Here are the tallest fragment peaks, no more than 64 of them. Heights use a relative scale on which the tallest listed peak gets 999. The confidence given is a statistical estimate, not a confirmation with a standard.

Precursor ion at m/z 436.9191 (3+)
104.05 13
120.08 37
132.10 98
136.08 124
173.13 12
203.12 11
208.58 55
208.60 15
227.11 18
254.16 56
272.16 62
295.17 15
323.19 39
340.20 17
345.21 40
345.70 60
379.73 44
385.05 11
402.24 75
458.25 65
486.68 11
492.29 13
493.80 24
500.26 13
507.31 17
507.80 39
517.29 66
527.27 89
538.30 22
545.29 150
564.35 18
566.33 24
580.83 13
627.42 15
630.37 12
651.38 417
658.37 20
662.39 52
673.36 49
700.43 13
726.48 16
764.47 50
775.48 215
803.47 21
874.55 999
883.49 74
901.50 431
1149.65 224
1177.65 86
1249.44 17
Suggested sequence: RPFGSISRIYL, near certain, 99%
Modified residues: none; Formula: C61H97N17O15; Mass error: +0.4 ppm; Intensity explained: 51%; Bond coverage: 8 of 10; Protein match: Eukaryotic translation initiation factor 3 subunit G (EIF3G, O75821); Protein positions: 260-270; Neutral mass: 1307.735 Da
Explained peaks:
120.08  imm(F)
132.10  y1
136.08  imm(Y)
254.16  b2
295.17  y2
458.25  b4
507.80  b9^2
517.29  a5
527.27  b5-H2O
545.29  b5
564.35  y4
630.37  a6
651.38  y5
658.37  b6
764.47  y6
883.49  b8-H2O
901.50  b8
1149.65  a10
1177.65  b10

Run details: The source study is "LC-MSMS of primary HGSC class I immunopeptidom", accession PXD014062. In terms of species, the sample is from Homo sapiens. Experimental condition: material: ovarian tumor tissue; clinical group: high-grade serous ovarian carcinoma; extract: MHC class I immunoprecipitated peptides (W6/32). Note that the peptides were measured with no protease digestion. Spectra from Q Exactive HF.